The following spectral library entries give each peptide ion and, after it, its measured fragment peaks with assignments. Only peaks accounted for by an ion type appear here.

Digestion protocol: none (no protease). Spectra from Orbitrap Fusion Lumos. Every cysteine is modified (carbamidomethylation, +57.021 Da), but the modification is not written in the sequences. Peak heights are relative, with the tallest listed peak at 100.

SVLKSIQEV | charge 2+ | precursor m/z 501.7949
101.0708 / 4% [imm Q], 102.0548 / 6% [imm E]
118.0861 / 18% [y1], 159.1124 / 100% [a2]
173.1281 / 4% [internal-SI-CO], 183.1123 / 13% [internal-SI-H2O]
185.1643 / 6% [internal-VL-CO], 187.1072 / 33% [b2]
201.1229 / 4% [internal-SI], 213.1593 / 3% [internal-VL]
229.1176 / 42% [y2-H2O], 242.1856 / 10% [internal-LK]
247.1281 / 4% [y2], 258.1077 / 6% [internal-QE]
300.1905 / 5% [b3], 329.1810 / 8% [internal-SIQ]
329.2160 / 4% [internal-LKS], 357.1756 / 8% [y3-H2O]
375.1862 / 4% [y3], 428.2854 / 4% [b4]
442.3008 / 3% [internal-LKSI], 457.2755 / 6% [internal-KSIQ]
458.2242 / 7% [internal-SIQE], 497.3069 / 7% [b5-H2O]
515.3177 / 9% [b5], 600.4059 / 6% [a6]
610.3903 / 15% [b6-H2O], 628.4012 / 12% [b6]
685.3854 / 2% [y6-H2O], 686.3722 / 5% [y6-NH3]
703.3966 / 18% [y6], 728.4628 / 3% [a7]
738.4495 / 3% [b7-H2O], 739.4365 / 4% [b7-NH3]
756.4595 / 25% [b7], 798.4706 / 8% [y7-H2O]
799.4573 / 17% [y7-NH3], 816.4807 / 66% [y7]
867.4934 / 3% [b8-H2O], 868.4813 / 5% [b8-NH3]
885.5020 / 17% [b8]
Assignment confidence: 99%